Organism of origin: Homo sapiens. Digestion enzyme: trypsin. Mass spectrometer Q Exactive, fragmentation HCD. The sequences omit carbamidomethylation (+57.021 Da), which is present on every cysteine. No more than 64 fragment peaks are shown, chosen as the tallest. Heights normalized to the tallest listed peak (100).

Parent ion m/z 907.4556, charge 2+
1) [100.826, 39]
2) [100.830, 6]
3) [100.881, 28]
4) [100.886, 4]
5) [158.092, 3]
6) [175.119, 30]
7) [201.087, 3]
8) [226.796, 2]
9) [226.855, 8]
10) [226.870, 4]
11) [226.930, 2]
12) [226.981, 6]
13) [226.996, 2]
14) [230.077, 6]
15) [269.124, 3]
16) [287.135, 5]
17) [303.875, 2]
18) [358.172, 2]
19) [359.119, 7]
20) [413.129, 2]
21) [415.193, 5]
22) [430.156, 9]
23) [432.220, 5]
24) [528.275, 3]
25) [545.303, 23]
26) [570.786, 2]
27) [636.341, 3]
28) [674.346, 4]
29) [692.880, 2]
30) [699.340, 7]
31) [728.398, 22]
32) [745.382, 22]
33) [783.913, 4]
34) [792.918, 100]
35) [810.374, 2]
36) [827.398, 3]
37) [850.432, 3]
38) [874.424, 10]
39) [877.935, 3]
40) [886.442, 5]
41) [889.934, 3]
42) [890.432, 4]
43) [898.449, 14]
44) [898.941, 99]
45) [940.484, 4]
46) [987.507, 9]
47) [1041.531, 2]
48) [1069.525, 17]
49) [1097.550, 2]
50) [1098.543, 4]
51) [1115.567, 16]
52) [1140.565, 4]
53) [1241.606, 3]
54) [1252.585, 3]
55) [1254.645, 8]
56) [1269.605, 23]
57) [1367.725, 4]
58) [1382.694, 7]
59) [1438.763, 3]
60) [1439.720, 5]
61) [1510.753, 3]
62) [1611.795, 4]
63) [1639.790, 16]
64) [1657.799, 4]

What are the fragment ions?
175.119 = y(1); 432.220 = y(4); 545.303 = y(5); 674.346 = y(6); 745.382 = y(7); 874.424 = y(8); 987.507 = y(9); 1115.567 = y(10); 636.341 = y(11)(2+); 692.880 = y(12)(2+); 728.398 = y(13)(2+); 792.918 = y(14)(2+); 850.432 = y(15)(2+); 230.077 = b(2); 359.119 = b(3); 430.156 = b(4); 699.340 = b(6); 827.398 = b(7); 940.484 = b(8); 1069.525 = b(9); 1140.565 = b(10); 570.786 = b(10)(2+); 1269.605 = b(11); 1382.694 = b(12); 1439.720 = b(13); 1510.753 = b(14); 1639.790 = b(15); 158.092 = y(1)-NH3; 287.135 = y(2)-NH3; 358.172 = y(3)-NH3; 415.193 = y(4)-NH3; 528.275 = y(5)-NH3; 1097.550 = y(10)-H2O; 1098.543 = y(10)-NH3; 1254.645 = y(11)-NH3; 1367.725 = y(12)-NH3; 1438.763 = y(13)-NH3; 783.913 = y(14)-H2O(2+); 413.129 = b(4)-NH3; 810.374 = b(7)-NH3; 1252.585 = b(11)-NH3; 1041.531 = a(9); 1241.606 = a(11); 1611.795 = a(15); 898.449 = parent-H2O(2+); 898.941 = parent-NH3(2+); 201.087 = int(EA)

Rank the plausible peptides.
NDEALRQLEAELGAER - confident